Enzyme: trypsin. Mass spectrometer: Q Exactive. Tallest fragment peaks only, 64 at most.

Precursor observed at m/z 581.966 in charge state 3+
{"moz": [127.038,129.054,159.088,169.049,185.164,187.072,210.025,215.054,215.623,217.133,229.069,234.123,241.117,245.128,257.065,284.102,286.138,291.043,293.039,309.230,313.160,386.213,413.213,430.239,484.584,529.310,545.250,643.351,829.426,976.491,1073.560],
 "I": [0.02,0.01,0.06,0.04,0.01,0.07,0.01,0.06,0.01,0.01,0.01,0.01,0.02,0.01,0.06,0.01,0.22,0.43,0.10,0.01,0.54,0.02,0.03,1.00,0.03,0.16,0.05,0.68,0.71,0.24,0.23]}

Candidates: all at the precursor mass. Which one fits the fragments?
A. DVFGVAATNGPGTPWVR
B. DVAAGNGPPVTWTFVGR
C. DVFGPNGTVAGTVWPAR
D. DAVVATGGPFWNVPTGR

D, that is, DAVVATGGPFWNVPTGR.

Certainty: 0.99
Peak annotations:
430.239,y4
215.623,y4++
529.310,y5
643.351,y6
829.426,y7
976.491,y8
1073.560,y9
187.072,b2
286.138,b3
413.213,y4-NH3
217.133,int. PF-CO
245.128,int. PF
545.250,int. PFWN